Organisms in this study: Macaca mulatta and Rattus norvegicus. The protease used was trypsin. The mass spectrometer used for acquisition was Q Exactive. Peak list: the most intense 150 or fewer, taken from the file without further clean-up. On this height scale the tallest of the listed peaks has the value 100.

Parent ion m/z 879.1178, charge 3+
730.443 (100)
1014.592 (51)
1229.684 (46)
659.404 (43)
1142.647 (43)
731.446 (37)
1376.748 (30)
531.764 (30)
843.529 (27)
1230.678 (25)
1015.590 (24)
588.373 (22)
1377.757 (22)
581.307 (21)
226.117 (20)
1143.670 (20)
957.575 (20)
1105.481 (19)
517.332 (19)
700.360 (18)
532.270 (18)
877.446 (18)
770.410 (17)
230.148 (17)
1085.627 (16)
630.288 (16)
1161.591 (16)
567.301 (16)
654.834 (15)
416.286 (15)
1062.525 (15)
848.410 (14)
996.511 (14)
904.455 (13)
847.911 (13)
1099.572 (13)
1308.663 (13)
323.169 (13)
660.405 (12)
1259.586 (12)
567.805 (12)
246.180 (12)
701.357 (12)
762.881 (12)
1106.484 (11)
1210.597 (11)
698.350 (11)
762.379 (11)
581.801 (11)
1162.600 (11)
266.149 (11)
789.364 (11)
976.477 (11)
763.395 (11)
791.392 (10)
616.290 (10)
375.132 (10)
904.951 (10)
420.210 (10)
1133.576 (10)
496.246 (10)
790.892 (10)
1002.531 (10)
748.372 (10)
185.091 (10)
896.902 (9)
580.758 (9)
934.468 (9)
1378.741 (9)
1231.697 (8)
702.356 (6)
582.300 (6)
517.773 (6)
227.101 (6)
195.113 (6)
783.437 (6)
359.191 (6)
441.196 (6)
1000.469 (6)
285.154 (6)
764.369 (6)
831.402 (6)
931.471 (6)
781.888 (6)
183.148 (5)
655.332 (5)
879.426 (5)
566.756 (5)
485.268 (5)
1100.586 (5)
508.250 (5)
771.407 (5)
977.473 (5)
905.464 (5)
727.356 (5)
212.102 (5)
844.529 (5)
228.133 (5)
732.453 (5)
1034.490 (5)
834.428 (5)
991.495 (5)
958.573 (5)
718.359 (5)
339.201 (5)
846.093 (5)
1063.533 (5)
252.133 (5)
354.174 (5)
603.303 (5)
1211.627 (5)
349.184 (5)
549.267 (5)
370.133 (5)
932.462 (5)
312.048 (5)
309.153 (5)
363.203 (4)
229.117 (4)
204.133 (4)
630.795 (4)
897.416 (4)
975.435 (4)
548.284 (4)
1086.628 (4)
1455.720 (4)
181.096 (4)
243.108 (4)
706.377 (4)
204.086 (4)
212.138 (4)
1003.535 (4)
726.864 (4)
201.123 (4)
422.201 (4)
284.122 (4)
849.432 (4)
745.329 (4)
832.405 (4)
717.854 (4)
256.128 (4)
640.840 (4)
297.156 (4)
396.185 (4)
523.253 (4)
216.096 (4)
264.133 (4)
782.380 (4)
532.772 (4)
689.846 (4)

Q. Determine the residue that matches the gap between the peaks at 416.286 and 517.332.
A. A gap of 101.046 fits threonine (T), residue mass 101.048.

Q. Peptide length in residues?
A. Length: 27 residues.

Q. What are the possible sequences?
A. TKEQAS(+79.97)HLGGAVFSGAGNIAAATGLVK (confidence 0.90)

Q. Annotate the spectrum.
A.
730.443	y8
1014.592	y11
1229.684	y14
659.404	y7
1142.647	y13
731.446	y8 isotope
1376.748	y15
531.764	b11-H3PO4^2
843.529	y9
1230.678	y14 isotope
1015.590	y11 isotope
588.373	y6
1377.757	y15 isotope
581.307	b12-H3PO4^2
957.575	y10
517.332	y5
532.270	b11-H3PO4^2 isotope
877.446	b8-H3PO4
230.148	b2
1085.627	y12
630.288	b12^2
1161.591	b12-H3PO4
654.834	b13-H3PO4^2
416.286	y4
1062.525	b11-H3PO4
848.410	b18-H3PO4^2 isotope
904.455	b19-H3PO4^2
847.911	b18-H3PO4^2
1308.663	b13-H3PO4
660.405	y7 isotope
1259.586	b12
246.180	y2
762.881	b16-H3PO4^2 isotope
698.350	b14-H3PO4^2
762.379	b16-H3PO4^2
1162.600	b12-H3PO4 isotope
791.392	b17-H3PO4^2 isotope
904.951	b19-H3PO4^2 isotope
496.246	b10-H3PO4^2
790.892	b17-H3PO4^2
896.902	b18^2
580.758	b11^2
934.468	b9-H3PO4
359.191	b3
285.154	int(GNI)
764.369	b7-H3PO4
655.332	b13-H3PO4^2 isotope
844.529	y9 isotope
228.133	int(NI)
732.453	y8 2nd isotope
991.495	b10-H3PO4
958.573	y10 isotope
1063.533	b11-H3PO4 isotope
630.795	b12^2 isotope
975.435	b8
1086.628	y12 isotope
243.108	int(AGN)
212.138	b2-H2O
726.864	b15-H3PO4^2
216.096	int(SGA)
532.772	b11-H3PO4^2 2nd isotope

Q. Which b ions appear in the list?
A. b2, b3, b8, b11, b12 and b18.

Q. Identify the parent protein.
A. Beta-synuclein (Sncb, Q63754, Rattus norvegicus), residues 59 to 85 (shared; other genes: 2).